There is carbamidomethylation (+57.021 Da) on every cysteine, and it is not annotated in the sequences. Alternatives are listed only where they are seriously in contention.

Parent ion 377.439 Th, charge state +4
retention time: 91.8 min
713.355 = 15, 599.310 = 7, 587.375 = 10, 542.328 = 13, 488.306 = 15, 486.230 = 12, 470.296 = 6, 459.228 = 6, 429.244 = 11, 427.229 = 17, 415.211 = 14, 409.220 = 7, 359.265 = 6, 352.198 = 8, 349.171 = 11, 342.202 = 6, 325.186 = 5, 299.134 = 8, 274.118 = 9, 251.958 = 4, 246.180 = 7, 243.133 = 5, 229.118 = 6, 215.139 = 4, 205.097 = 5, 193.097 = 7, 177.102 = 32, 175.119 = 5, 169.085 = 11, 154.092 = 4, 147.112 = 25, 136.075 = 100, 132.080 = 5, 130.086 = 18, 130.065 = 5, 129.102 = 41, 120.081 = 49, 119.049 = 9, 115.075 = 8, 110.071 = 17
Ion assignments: [(136.075, "Imm-Y"), (120.081, "Imm-F"), (129.102, "y1-H2O"), (177.102, "int GF-CO"), (147.112, "y1"), (130.086, "y1-NH3"), (427.229, "b5"), (110.071, "Imm-H"), (713.355, "y6"), (486.230, "y4"), (349.171, "y3"), (299.134, "int GPSG"), (352.198, "b4-H2O"), (409.220, "b5-H2O"), (599.310, "y5"), (459.228, "y8++"), (205.097, "int GF")]
Putative IDs:
1. KGPSGYGFNLHSDK: 99%
Molecular formula: C67H99N19O21
Calculated monoisotopic mass: 1505.7263 Da
Intensity explained: 68%
Bond coverage: 7 of 13
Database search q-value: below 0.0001
Observed mass: 1505.727 Da

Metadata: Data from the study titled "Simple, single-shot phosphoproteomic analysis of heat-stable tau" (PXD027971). The study's record names Macaca mulatta and Rattus norvegicus. Heat-stable (boiled, high salt, beta-mercaptoethanol) brain lysate; DTT or TCEP reduction, iodoacetamide alkylation, trypsin digestion, C18 desalting; total or TiO2-enriched phosphopeptides; nanoAcquity C18 140 min gradient, Q Exactive Plus, top-20 DDA HCD. Peptides were generated by digestion with trypsin.